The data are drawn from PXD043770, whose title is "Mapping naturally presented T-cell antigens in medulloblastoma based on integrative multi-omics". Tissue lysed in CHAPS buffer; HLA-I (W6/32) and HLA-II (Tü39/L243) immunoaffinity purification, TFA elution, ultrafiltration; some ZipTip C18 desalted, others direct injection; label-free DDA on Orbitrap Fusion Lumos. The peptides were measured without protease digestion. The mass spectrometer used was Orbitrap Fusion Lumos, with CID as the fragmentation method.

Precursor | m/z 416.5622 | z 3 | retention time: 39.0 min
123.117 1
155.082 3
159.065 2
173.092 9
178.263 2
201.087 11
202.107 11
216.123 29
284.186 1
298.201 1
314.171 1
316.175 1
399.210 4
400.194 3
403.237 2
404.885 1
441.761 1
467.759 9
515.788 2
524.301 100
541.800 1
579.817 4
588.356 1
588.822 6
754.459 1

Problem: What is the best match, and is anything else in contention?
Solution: AELERLNKQF (confidence 99%)

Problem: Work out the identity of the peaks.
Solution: a2 at 173.092; b2 at 201.087; b3 at 314.171; y6^2 at 403.237; y7^2 at 467.759; y8-17^2 at 515.788; y8^2 at 524.301; b9^2 at 541.800; y9-18^2 at 579.817; y9^2 at 588.822

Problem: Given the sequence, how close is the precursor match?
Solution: The theoretical value, m/z 416.5629, yields a relative error of -1.8 ppm.

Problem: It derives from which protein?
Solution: Myosin-9 (MYH9, P35579), residues 1493 to 1502.

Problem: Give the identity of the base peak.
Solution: The signal at m/z 524.301 is annotated y8^2: the last 8 residues (LERLNKQF), charge 2+.

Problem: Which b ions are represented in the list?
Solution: b2, b3 and b9.